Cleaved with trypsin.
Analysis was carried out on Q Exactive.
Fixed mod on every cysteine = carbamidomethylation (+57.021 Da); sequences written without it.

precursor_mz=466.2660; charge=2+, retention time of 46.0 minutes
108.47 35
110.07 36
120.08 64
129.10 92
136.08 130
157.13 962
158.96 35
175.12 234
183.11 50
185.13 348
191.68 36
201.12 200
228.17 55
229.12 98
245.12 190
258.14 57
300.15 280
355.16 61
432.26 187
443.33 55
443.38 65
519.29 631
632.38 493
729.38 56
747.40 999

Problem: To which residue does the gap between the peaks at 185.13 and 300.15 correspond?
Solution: The distance between the peaks is 115.02, which fits the residue mass of aspartate (D), 115.03.

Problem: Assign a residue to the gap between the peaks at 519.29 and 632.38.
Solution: The interval measures 113.09 and matches leucine or isoleucine (L/I), residue mass 113.08.

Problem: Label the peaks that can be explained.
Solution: y1 +R at 175.12, y4 +GLS at 432.26, y5 +S at 519.29, y6 +L at 632.38, y7 +D at 747.40, b2 +AL at 185.13, b3 +D at 300.15, y2-17 at 245.12, y7-18 at 729.38, a2 at 157.13, int(LS-18) at 183.11, int(LS) at 201.12, int(LD) at 229.12, int(LSG) at 258.14

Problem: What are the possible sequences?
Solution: ALDLSGLSR, high